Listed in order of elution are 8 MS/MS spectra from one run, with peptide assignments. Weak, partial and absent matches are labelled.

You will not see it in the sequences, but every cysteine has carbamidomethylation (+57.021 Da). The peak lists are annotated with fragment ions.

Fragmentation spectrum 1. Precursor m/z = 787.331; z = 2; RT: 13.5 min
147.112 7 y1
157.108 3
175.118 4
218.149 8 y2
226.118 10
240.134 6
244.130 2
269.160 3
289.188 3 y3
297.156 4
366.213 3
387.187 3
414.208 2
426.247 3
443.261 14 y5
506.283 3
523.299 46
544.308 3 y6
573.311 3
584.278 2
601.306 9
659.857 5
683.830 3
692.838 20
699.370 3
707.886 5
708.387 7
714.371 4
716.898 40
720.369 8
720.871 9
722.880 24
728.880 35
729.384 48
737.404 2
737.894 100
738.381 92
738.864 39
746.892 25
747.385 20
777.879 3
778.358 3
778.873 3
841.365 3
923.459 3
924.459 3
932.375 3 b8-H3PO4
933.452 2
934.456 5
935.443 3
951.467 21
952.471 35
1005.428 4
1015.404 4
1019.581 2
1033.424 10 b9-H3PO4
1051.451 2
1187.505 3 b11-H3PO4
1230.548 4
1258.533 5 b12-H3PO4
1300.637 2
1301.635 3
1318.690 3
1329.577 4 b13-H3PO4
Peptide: LCSRDS[Phospho]ACTPGAAK, 0.60 or LCS[Phospho]RDSACTPGAAK, 0.30
Too few site-determining ions to place the modification firmly.

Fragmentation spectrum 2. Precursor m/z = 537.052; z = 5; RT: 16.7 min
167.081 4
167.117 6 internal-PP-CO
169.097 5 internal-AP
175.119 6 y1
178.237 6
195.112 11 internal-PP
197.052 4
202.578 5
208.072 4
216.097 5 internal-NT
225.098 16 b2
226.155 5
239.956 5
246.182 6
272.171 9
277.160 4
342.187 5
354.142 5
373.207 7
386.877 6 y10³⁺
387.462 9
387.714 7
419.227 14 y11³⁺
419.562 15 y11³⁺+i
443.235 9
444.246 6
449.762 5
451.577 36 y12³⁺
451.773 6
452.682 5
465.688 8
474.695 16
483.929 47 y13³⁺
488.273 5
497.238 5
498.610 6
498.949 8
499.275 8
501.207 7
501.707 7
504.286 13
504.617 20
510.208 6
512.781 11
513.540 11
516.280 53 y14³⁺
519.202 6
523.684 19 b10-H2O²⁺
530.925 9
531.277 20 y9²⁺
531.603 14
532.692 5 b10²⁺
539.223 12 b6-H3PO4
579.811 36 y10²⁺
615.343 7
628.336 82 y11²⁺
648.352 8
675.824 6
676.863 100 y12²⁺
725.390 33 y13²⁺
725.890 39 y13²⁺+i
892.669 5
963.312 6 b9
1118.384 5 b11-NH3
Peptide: SHSGTS[Phospho]PDNTAPPPPPPRPQPSHSR, 0.40 or SHS[Phospho]GTSPDNTAPPPPPPRPQPSHSR, 0.30 or SHSGT[Phospho]SPDNTAPPPPPPRPQPSHSR, 0.15
Too few site-determining ions to place the modification firmly.

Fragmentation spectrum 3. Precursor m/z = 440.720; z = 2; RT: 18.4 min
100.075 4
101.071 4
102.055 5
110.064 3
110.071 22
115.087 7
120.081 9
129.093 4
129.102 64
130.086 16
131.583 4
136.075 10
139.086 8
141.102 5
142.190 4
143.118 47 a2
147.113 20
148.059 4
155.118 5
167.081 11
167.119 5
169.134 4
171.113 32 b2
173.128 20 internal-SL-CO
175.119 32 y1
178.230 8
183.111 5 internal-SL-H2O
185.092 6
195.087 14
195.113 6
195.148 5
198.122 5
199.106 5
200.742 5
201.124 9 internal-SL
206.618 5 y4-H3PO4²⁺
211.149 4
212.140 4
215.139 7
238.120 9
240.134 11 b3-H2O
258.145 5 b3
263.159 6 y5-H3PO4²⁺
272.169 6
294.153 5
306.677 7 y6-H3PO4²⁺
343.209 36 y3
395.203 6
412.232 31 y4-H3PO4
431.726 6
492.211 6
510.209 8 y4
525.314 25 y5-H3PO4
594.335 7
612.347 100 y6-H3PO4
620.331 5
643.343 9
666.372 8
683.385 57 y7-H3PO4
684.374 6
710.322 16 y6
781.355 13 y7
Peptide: VASLS[Phospho]PAR, 0.99
PTMs: phosphorylation on S5
Chemical formula: C34H62N11O14P
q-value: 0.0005
Residues the ladder does not order: P6-A7

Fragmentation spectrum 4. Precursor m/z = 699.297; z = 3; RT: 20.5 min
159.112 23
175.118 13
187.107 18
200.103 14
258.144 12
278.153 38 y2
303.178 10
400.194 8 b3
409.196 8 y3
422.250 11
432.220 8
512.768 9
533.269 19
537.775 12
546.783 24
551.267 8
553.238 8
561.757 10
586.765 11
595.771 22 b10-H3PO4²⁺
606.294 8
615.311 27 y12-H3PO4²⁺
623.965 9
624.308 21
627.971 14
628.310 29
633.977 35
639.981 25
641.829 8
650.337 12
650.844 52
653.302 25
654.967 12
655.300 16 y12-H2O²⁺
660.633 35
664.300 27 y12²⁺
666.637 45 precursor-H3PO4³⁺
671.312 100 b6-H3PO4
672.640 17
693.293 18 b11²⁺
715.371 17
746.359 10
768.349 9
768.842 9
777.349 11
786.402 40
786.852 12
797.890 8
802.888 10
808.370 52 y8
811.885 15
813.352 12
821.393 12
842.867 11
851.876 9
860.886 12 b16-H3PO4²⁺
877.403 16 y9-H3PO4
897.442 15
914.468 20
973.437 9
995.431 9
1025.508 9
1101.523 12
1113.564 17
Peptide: ENRTST[Phospho]PVRS[Phospho]PGGSTMMK, 0.55 or ENRTS[Phospho]TPVRS[Phospho]PGGSTMMK, 0.20 or ENRT[Phospho]STPVRS[Phospho]PGGSTMMK, 0.10
Too few site-determining ions to place the modification firmly.

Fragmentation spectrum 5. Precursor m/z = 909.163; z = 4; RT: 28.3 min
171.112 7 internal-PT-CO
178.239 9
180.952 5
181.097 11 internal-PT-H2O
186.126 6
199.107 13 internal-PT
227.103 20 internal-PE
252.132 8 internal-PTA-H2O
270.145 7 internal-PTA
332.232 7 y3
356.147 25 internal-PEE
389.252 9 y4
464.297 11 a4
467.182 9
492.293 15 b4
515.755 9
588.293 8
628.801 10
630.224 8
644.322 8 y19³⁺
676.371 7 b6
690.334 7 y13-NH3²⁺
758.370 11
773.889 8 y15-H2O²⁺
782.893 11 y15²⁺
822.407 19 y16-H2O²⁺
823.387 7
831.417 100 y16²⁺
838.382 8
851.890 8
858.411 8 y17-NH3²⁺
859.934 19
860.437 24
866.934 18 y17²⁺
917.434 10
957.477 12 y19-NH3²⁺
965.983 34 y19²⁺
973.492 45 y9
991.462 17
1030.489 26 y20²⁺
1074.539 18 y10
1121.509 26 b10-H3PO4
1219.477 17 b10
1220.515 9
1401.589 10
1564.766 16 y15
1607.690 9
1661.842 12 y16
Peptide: LLQHPSTCS[Phospho]DPEEEPTAPPAGQHTPETQEGGKK, 0.45 or LLQHPST[Phospho]CSDPEEEPTAPPAGQHTPETQEGGKK, 0.30 or LLQHPS[Phospho]TCSDPEEEPTAPPAGQHTPETQEGGKK, 0.10
Too few site-determining ions to place the modification firmly.

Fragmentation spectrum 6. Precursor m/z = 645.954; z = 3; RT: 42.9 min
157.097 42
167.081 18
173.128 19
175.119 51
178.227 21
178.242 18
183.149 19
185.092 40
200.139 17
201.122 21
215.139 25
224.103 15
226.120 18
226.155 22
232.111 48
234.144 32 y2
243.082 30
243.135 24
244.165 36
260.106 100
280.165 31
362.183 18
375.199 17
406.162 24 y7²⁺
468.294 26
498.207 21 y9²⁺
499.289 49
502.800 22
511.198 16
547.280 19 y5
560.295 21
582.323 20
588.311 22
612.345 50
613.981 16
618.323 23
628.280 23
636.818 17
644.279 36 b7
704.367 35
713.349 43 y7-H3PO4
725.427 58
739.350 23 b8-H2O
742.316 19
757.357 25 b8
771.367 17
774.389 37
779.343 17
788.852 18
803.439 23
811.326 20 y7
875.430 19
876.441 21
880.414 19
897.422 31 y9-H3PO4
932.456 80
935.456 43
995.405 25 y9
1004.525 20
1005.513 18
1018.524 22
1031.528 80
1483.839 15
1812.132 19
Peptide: MGPSSSPIPSPSPS[Phospho]PTDSK, 0.85
PTMs: phosphorylation on S14
Chemical formula: C78H127N20O33PS
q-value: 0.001
Residues the ladder does not order: M1-P7, P9-S10, P11-S12, P13-S14, P15-D17, S18-K19

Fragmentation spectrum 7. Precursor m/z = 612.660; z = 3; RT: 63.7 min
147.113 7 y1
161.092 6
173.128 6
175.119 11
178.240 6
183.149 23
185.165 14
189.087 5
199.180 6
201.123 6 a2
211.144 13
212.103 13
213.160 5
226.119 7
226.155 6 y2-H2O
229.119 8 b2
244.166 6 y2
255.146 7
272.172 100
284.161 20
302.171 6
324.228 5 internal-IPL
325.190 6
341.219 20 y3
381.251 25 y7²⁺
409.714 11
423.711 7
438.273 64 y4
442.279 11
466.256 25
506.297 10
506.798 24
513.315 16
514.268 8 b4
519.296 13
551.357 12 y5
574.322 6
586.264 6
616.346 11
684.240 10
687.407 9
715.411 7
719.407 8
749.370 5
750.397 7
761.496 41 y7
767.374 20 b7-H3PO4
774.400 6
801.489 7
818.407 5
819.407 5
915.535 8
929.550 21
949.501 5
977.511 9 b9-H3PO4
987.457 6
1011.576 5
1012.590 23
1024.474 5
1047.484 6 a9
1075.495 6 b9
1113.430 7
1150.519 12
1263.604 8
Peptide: LDERPSS[Phospho]PIPLLPPPK, 0.80 or LDERPS[Phospho]SPIPLLPPPK, 0.15
Too few site-determining ions to place the modification firmly.

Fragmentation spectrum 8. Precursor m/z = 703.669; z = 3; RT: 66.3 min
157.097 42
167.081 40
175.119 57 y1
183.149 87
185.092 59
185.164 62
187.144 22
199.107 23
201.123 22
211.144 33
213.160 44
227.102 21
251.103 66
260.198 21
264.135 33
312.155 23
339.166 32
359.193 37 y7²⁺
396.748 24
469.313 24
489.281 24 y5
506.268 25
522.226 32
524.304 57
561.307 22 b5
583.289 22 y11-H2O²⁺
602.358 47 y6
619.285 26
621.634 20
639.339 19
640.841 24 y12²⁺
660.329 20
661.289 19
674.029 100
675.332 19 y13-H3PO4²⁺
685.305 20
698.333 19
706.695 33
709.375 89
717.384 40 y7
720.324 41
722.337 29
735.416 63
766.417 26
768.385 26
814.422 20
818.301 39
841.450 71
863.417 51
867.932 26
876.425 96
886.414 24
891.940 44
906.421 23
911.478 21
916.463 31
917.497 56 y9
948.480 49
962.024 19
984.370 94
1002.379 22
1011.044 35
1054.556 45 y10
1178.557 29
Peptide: LKGFDTS[Phospho]PEHSLDLGISGR, 0.85
PTMs: phosphorylation on S7
Chemical formula: C88H142N25O33P
Residues the ladder does not order: L1-D5, T6-S7, P8-E9, S11-L12, G15-G18

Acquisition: The sample analysed here came from Mus musculus. Sample details: strain: C57; material: sensorimotor cortex homogenate; treatment: alpha-synuclein preformed fibrils; time: 3 months post-injection; extract: phosphopeptide enrichment (PolyMAC). The protease here was trypsin. These are HCD spectra acquired on Orbitrap Fusion Lumos.